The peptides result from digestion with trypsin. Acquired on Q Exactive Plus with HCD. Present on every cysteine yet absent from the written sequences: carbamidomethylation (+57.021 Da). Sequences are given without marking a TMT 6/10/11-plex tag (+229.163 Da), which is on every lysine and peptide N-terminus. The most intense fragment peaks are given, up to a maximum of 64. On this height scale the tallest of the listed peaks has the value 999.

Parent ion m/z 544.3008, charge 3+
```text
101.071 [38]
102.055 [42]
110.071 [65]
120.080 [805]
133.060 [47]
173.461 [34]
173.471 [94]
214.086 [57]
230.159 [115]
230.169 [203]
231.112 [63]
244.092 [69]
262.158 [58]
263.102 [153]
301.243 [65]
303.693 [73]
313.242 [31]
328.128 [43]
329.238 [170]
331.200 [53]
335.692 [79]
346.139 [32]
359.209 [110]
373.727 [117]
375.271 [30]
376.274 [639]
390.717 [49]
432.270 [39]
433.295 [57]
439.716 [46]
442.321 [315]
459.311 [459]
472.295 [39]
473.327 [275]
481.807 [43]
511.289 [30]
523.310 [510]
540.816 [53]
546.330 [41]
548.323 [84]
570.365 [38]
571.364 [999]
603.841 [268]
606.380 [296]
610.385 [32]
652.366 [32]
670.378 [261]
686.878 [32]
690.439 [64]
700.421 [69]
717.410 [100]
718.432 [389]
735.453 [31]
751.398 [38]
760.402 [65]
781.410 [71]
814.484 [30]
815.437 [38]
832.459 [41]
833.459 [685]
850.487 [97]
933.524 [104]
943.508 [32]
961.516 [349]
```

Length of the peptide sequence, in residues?
9 residues in total.

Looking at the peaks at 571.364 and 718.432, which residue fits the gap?
Between the peaks lies a gap of 147.068, matching phenylalanine (F), for which the residue mass is 147.068.

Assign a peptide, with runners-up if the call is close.
VLEFDQFM(+15.99)K - almost certain

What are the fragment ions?
376.274 [y1], 523.310 [y2], 262.158 [y2(2+)], 670.378 [y3], 335.692 [y3(2+)], 329.238 [b1], 442.321 [b2], 571.364 [b3], 718.432 [b4], 833.459 [b5], 961.516 [b6], 459.311 [y2-CH4SO], 230.159 [y2-CH4SO(2+)], 606.380 [y3-CH4SO], 652.366 [y3-H2O], 303.693 [y3-CH4SO(2+)], 781.410 [y4-NH3], 700.421 [b4-H2O], 943.508 [b6-H2O], 301.243 [a1], 690.439 [a4], 933.524 [a6], 244.092 [internal-DQ], 263.102 [internal-FD], 101.071 [Imm-Q], 102.055 [Imm-E], 120.080 [Imm-F], 230.169 [cleaved tag]

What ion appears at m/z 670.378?
m/z 670.378 is due to y3, that is, the last 3 residues (FMK), charge 1+.